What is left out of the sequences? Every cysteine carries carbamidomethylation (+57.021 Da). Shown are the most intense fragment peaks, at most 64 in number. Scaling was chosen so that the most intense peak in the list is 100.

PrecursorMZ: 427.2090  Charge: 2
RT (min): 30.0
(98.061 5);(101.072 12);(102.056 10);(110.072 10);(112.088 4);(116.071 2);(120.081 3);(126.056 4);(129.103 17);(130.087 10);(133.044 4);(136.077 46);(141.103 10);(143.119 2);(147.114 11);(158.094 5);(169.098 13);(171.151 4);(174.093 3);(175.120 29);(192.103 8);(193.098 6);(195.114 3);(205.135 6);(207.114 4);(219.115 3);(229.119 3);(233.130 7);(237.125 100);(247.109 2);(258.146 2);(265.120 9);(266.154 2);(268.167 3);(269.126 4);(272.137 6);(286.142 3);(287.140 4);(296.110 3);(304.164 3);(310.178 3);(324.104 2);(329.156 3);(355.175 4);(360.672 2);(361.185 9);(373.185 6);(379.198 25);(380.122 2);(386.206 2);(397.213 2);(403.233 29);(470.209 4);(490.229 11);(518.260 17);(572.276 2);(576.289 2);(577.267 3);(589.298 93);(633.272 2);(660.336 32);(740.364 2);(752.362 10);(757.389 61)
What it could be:
#1 TYADVER, probability 99%
Modified residues: none; Chemical formula: C36H56N10O14; Calculated monoisotopic mass: 852.3977 Da; Share of listed intensity explained: 52%; Order not shown by the fragments: none
Peak assignments: immonium E = 102.056; immonium R-NH3 = 112.088; immonium Y = 136.077; y1-NH3 = 158.094; y1 = 175.120; VE internal = 229.119; a2 = 237.125; b2-H2O = 247.109; b2 = 265.120; ADV internal = 286.142; y2-NH3 = 287.140; y2 = 304.164; y3-NH3 = 386.206; y3 = 403.233; y4 = 518.260; y5-NH3 = 572.276; y5 = 589.298; y6 = 752.362

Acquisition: Biological source: Bombyx mori. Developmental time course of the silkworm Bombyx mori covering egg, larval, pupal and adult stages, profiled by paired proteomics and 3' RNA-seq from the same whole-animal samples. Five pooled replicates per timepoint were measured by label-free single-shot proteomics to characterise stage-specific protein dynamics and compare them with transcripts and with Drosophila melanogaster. The sample: material: whole animal; time: egg, freshly laid (white); stage: egg. For digestion, trypsin was used. Acquired on Orbitrap Exploris 480 with HCD.